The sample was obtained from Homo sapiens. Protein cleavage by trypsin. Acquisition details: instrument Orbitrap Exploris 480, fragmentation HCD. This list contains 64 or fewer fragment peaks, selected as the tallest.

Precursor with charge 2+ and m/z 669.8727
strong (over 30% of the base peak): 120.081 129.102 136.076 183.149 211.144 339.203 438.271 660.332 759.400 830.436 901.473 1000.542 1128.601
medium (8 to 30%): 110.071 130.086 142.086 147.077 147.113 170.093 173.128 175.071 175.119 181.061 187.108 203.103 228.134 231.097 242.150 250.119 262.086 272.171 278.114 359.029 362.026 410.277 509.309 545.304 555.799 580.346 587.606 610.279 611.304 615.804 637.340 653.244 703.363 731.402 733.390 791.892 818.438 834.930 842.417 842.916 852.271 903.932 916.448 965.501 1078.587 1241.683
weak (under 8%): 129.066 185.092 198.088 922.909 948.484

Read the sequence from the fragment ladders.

The precursor, m/z 669.8727 with charge state 2+, has neutral mass 1337.731 Da.

Beginning at water plus a proton (19.018), read the y ions from the C-terminus:
y1 175.119: +156.101 = R
y2 272.171: +97.052 = P
y ion 545.304: +273.133 = perhaps C(+57.02) + L/I (order unknown)
y ion 660.332: +115.028 = D
y ion 759.400: +99.068 = V
y ion 830.436: +71.036 = A
y ion 901.473: +71.037 = A
y ion 1000.542: +99.069 = V
y ion 1128.601: +128.059 = Q
y ion 1241.683: +113.082 = L/I
From the final y ion to the full peptide (MH+): 97.06 = P

b series | from N-terminus | start H+ (1.007):
b2 211.144: +210.137 = perhaps L/I + P (order unknown)
b3 339.203: +128.059 = Q
b4 438.271: +99.068 = V
b5 509.309: +71.038 = A
b6 580.346: +71.037 = A

So far the sequence reads PLQVAAVD<273.133>PR, with masses in place of the unread parts. L stands for leucine or isoleucine, which have the same mass.

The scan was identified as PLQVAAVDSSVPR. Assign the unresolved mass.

273.133 Da is SSV, whose residues add up to 273.132.
Its calculated mass is 1337.730 Da, and the precursor gives 1337.731.

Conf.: 99%
Annotated peaks:
| m/z | ion |
|---|---|
| 901.473 | y9 |
| 339.203 | b3 |
| 1000.542 | y10 |
| 830.436 | y8 |
| 183.149 | a2 |
| 660.332 | y6 |
| 1128.601 | y11 |
| 438.271 | b4 |
| 211.144 | b2 |
| 759.400 | y7 |
| 555.799 | y11-H2O++ |
| 147.077 | int. SS-CO |
| 509.309 | b5 |
| 187.108 | int. SV |
| 545.304 | y5 |
| 410.277 | a4 |
| 272.171 | y2 |
| 1241.683 | y12 |
| 242.150 | int. LQ |
| 228.134 | int. QV |
| 175.119 | y1 |
| 175.071 | int. SS |
| 580.346 | b6 |